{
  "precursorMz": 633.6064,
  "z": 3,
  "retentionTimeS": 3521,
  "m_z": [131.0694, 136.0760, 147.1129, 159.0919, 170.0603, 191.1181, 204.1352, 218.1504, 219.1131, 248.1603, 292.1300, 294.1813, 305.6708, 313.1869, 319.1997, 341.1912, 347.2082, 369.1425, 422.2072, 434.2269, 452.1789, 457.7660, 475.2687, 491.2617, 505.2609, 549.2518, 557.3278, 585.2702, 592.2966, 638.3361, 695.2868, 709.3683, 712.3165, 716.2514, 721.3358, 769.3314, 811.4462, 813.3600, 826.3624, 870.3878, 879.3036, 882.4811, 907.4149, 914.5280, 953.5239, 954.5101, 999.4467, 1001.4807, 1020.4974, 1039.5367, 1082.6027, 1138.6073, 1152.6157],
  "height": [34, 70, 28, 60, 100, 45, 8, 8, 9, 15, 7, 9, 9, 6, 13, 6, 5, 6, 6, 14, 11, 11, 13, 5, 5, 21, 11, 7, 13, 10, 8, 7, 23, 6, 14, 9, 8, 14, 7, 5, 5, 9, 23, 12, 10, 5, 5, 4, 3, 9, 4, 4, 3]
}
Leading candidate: NNDDEQYIWESTADAK - 0.99
Mods: none; Formula: C80H115N21O33; Calculated mass: 1897.7966 Da; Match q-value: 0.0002; Neutral mass: 1897.797 Da; Residues whose order the peaks leave open: N1-Q6, T12-D14
Marked peaks: {"136.08": "Y immonium", "147.11": "y1", "159.09": "W immonium", "218.15": "y2", "505.26": "y5", "592.30": "y6", "712.32": "y12-NH3^2", "716.25": "b6", "721.34": "y7", "879.30": "b7", "907.41": "y8", "1020.50": "y9"}

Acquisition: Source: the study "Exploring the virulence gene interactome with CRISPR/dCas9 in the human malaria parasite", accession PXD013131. Sampled organism(s): Plasmodium falciparum 3D7. Sample conditions: strain: 3D7. The sample was digested using trypsin. Fragmentation was carried out by HCD, with Q Exactive HF-X as the instrument.